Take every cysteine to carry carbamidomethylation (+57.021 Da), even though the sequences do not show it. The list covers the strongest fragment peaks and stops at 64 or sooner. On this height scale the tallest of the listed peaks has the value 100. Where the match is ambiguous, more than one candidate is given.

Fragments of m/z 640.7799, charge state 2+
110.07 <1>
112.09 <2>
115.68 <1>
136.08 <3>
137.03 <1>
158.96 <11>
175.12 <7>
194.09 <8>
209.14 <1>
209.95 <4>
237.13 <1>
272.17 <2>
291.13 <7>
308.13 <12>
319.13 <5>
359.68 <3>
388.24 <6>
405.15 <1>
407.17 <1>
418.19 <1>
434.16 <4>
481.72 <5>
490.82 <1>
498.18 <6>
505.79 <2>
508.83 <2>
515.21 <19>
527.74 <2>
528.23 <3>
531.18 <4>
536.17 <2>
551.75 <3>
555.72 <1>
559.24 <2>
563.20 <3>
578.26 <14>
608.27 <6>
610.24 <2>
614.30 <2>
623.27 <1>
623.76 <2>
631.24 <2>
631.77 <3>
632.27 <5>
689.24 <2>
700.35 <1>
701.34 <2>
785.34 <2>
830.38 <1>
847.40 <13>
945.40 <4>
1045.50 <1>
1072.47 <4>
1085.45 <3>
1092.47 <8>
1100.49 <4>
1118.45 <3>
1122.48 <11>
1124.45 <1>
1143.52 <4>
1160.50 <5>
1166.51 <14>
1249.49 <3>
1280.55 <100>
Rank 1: (+26.02)-YEDESGADGRR 0.85
Modifications: an acetaldehyde adduct on the N-terminus
Theoretical neutral mass: 1279.5429 Da
Matched intensity: 49%
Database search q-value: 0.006
Source protein: Putative Surface associated S-layer protein (NCAV_0187, A0A2K5AP30)
Location: 979-989
Precursor neutral mass: 1279.545 Da
Order taken from the database: Y1-E2, S5-D8, G9-R10
Assignments:
1280.55,precursor
847.40,y8
291.13,a2
175.12,y1
388.24,y3
632.27,precursor-NH3²⁺
481.72,y9²⁺
319.13,b2
945.40,y9-NH3
434.16,b3
563.20,b4
631.77,precursor-H2O²⁺
359.68,y7²⁺
136.08,Imm-Y
112.09,Imm-R-NH3
689.24,b6-H2O
701.34,y7-NH3
614.30,y6-NH3
830.38,y8-NH3
700.35,y7-H2O

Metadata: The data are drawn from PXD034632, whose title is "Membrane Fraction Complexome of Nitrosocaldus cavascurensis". Species sampled: Candidatus Nitrosocaldus cavascurensis. The study investigates the subunit composition of the archaeal ammonia monooxygenase (AMO) complex using blue-native PAGE complexome profiling of membrane protein complexes. This dataset covers the thermophilic ammonia-oxidizing archaeon Nitrosocaldus cavascurensis, grown as a bioreactor batch culture; selected gel bands from one membrane preparation were analysed by mass spectrometry. Experimental condition: material: cell membrane fraction; medium: freshwater medium with 1 mM ammonium chloride and 1 mM pyruvate; setting: bioreactor batch culture at 68 °C, pH 7.0; extract: n-dodecyl-beta-D-maltoside solubilized membrane proteins, blue-native PAGE gel bands. Digestion of the proteins employed trypsin. The measurements were made on Q Exactive HF. Fragment peaks have been charge-reduced to 1+ wherever their charge could be determined.